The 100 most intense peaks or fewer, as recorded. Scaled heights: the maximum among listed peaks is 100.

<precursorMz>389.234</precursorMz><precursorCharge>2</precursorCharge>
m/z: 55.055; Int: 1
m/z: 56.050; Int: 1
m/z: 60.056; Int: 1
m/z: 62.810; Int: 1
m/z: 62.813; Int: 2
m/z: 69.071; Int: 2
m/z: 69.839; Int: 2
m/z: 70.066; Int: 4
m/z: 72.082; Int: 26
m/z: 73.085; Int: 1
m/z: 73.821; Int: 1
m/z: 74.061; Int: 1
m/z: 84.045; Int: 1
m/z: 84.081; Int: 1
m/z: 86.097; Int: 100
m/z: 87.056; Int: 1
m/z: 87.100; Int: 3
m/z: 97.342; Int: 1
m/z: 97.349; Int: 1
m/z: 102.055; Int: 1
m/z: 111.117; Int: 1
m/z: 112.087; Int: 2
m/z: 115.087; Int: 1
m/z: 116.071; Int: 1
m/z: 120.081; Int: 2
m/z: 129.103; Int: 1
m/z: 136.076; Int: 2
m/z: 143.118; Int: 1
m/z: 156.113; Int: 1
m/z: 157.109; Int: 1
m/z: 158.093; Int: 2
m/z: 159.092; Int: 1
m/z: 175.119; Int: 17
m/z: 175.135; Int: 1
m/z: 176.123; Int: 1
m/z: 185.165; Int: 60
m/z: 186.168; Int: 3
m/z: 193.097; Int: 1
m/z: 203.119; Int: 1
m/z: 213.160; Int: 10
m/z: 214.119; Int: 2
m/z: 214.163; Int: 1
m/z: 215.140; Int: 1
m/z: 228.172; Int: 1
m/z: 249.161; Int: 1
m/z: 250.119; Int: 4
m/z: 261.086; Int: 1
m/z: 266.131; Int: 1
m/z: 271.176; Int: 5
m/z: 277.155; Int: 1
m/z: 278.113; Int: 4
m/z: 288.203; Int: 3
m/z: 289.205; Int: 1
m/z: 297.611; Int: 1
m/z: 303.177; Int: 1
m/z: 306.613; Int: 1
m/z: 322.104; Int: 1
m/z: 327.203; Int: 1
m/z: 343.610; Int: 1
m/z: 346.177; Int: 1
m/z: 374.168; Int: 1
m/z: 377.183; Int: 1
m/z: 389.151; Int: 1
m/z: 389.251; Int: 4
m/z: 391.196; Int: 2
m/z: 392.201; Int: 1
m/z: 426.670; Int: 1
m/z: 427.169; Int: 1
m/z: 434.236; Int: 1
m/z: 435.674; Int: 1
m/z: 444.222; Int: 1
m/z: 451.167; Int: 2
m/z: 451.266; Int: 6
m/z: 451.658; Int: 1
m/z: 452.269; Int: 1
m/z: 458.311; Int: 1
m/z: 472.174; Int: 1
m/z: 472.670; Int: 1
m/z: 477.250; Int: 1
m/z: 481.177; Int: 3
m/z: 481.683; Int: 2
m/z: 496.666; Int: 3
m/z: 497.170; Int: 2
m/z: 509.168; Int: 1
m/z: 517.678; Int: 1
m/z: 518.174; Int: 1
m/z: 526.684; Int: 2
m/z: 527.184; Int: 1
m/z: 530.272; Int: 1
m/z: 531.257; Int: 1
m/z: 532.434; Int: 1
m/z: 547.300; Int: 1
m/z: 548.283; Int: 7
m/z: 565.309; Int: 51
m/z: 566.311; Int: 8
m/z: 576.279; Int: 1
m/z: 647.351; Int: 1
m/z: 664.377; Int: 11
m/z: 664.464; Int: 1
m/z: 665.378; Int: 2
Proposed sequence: VIFTAAR
Chance of being right: 40%
Other possibilities: something else 60%
Peak assignments:
* 86.097 = L/I immonium
* 185.165 = a2
* 565.309 = y5
* 72.082 = V immonium
* 175.119 = y1
* 213.160 = b2
* 566.311 = y5 isotope
* 548.283 = y5-NH3
* 186.168 = a2 isotope
* 87.100 = L/I immonium isotope
* 158.093 = y1-NH3
* 120.081 = F immonium
* 391.196 = internal-FTAA
* 112.087 = R-NH3 immonium
* 73.085 = V immonium isotope
* 157.109 = y1-H2O
* 214.163 = b2 isotope
* 176.123 = y1 isotope
* 547.300 = y5-H2O
* 74.061 = T immonium
* 392.201 = internal-FTAA isotope

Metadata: The specimen is from Moorella thermoacetica ATCC 39073. Spores lysed by bead beating, proteins given a short SDS-PAGE migration and in-gel trypsin digestion; nanoLC C18 75-min gradient on a Q Exactive Plus, data-dependent HCD, label-free spectral counting. Experimental condition: strain: ATCC 39073; material: spores; treatment: sporulation at 55 °C; medium: meat liver agar; extract: total spore protein extract. Protein digestion was performed with trypsin. Mass spectrometer Exactive Plus, fragmentation HCD.